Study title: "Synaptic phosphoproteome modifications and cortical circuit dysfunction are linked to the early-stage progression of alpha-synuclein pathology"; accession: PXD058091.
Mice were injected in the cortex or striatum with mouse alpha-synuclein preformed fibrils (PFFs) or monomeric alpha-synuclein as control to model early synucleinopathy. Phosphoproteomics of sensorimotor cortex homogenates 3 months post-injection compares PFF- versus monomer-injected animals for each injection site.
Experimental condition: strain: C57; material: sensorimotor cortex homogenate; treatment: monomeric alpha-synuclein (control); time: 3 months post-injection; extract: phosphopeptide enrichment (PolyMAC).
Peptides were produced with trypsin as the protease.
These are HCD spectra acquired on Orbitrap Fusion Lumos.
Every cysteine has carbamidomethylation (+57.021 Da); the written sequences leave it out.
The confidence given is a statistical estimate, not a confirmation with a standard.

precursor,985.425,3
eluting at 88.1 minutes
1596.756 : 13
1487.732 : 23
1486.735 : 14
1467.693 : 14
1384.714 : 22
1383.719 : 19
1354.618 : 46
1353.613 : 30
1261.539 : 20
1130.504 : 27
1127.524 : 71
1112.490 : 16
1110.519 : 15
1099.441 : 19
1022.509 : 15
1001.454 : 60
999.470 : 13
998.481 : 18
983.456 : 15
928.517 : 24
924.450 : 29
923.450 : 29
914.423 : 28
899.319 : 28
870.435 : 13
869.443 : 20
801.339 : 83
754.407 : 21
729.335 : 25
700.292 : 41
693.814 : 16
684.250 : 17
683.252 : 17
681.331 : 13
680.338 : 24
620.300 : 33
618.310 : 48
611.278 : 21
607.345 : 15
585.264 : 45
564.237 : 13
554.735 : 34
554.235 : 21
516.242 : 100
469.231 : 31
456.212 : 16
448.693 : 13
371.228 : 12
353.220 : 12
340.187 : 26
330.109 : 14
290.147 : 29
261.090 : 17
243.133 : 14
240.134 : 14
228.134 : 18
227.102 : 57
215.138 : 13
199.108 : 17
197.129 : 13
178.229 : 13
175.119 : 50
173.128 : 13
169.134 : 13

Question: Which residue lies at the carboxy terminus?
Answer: Arginine, written R.

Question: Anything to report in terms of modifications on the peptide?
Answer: Yes, it has phosphorylation on S20.

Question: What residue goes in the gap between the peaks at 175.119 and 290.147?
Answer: That is a gap of 115.028, so it matches aspartate (D) (residue mass 115.027).

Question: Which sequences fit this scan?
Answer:
  KTTLYFDEEPELEMESLTDS[Phospho]PEDR (prob. 99%)

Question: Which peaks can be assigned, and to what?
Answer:
| m/z | ion |
|---|---|
| 175.119 | y1 |
| 197.129 | int. TL-H2O |
| 199.108 | int. EP-CO |
| 215.138 | int. TL |
| 227.102 | int. EP |
| 243.133 | int. EL |
| 261.090 | int. EM |
| 290.147 | y2 |
| 340.187 | int. PEL |
| 469.231 | int. EPEL |
| 516.242 | y4 |
| 585.264 | y5-H3PO4 |
| 607.345 | b5 |
| 683.252 | y5 |
| 700.292 | y6-H3PO4 |
| 754.407 | b6 |
| 801.339 | y13 2+ |
| 869.443 | b7 |
| 899.319 | y7 |
| 914.423 | y8-H3PO4 |
| 998.481 | b8 |
| 1001.454 | y9-H3PO4 |
| 1099.441 | y9 |
| 1110.519 | b9-NH3 |
| 1127.524 | b9 |
| 1130.504 | y10-H3PO4 |
| 1261.539 | y11-H3PO4 |
| 1353.613 | b11 |
| 1354.618 | b11 M+1 |

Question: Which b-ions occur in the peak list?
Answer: b5, b6, b7, b8, b9 and b11.

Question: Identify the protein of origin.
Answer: Protein piccolo (Pclo, Q9QYX7), residues 1623 to 1646.

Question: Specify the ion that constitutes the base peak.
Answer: m/z 516.242 is identified as y4, representing the last 4 residues (PEDR), charge 1+.

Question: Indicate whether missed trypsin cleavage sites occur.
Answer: 1 found, after K1.